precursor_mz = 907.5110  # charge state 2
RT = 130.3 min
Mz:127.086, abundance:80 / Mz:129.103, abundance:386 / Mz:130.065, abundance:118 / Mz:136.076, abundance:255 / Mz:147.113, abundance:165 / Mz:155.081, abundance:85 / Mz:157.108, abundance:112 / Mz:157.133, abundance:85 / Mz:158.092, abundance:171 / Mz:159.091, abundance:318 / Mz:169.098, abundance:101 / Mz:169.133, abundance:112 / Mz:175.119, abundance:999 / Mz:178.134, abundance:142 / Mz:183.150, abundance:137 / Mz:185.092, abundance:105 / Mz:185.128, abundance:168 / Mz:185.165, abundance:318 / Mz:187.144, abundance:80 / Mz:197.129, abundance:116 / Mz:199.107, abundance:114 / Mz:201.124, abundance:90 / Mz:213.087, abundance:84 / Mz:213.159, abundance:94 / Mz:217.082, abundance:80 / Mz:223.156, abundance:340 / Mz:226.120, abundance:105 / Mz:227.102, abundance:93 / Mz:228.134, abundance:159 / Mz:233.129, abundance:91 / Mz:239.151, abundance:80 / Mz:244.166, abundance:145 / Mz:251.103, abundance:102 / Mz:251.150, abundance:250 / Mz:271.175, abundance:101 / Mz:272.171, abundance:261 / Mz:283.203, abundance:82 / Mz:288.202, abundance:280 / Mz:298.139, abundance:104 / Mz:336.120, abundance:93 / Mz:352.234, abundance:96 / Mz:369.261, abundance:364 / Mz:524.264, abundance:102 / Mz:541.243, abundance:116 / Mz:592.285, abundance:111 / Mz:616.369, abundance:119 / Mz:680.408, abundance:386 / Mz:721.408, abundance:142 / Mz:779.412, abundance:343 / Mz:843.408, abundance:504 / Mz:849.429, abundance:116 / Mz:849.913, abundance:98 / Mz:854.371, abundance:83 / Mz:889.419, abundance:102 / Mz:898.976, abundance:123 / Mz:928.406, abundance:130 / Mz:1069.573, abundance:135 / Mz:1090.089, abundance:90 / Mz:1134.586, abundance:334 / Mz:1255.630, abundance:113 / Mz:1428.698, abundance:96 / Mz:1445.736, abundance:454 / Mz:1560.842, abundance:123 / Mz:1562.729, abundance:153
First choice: LVRPVDTSSNWLSALR
Conf.: very likely
Chemical formula: C80H132N24O24 | Calculated mass: 1812.9846 Da | Explained intensity: 38% | Bonds covered: 6 of 15 | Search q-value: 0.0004 | Protein match: Calcium-transporting ATPase (CHLRE_02g145100v5, A0A2K3E3U6) | Neutral mass: 1813.007 Da
Fragment annotation: 175.119 (y1 +R), 288.202 (y2 +L), 1134.586 (y10), 1445.736 (y13 +PVD), 213.159 (b2 +LV), 369.261 (b3 +R), 680.408 (b6 +PVD), 1255.630 (b11), 157.108 (y1-H2O), 158.092 (y1-NH3), 271.175 (y2-NH3), 1428.698 (y13-NH3), 352.234 (b3-NH3), 185.165 (a2), 159.091 (imm W)

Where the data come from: The biological source of the sample is Chlamydomonas reinhardtii. Sample details: strain: M32; genotype: wild type; material: isolated cilia. The peptides come from proteins digested with trypsin. Note that the data were acquired on Q Exactive HF with HCD fragmentation.